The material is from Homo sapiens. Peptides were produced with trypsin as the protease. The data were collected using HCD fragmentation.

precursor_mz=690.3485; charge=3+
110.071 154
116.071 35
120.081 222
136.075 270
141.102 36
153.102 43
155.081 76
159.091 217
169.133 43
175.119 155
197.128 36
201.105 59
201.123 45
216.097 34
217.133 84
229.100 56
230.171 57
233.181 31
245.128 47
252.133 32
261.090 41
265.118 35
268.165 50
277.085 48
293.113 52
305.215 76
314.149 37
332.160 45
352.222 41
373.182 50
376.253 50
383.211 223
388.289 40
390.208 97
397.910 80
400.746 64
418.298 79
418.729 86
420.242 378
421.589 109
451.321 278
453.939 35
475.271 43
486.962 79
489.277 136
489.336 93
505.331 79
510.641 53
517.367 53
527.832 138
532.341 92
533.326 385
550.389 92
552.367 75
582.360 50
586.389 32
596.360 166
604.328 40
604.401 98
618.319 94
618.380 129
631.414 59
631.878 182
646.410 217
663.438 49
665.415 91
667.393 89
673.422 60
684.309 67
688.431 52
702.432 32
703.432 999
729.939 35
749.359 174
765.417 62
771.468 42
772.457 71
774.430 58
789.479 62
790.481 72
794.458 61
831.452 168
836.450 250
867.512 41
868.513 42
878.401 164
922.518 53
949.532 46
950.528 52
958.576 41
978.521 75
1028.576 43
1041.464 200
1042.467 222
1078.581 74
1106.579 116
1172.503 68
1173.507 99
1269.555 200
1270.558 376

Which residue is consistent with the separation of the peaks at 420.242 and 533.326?
That is a gap of 113.084, so it matches leucine or isoleucine (L/I) (residue mass 113.084).

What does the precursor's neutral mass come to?
Multiplying (m/z − 1.00728) by 3 gives a neutral mass of 2068.024 Da.

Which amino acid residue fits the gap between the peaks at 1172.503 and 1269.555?
The gap equals 97.052 and corresponds to proline (P), which has a residue mass of 97.053.

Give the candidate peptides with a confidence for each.
(tmtpro)-DILGPPMYEMEVSQR
Match confidence: very high, 99%

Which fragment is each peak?
175.119 (y1), 390.208 (y3), 489.277 (y4), 618.319 (y5), 749.359 (y6), 878.401 (y7), 1041.464 (y8), 1172.503 (y9), 1269.555 (y10), 420.242 (b1), 533.326 (b2), 646.410 (b3), 703.432 (b4), 1028.576 (b7), 373.182 (y3-NH3), 505.331 (a2), 252.133 (int. GPP), 268.165 (int. LGP), 136.075 (imm. Y), 305.215 (cleaved tag), 1042.467 (y8 13C)
Probable co-eluting peptide: (tmtpro)-ALEM(ox)AIEAGAEDVK(tmtpro) [z=3] - 451.321 (y1), 489.336 (b2), 550.389 (y2), 618.380 (b3), 665.415 (y3), 765.417 (b4), 794.458 (y4), 836.450 (b5), 922.518 (y6), 949.532 (b6), 1078.581 (b7)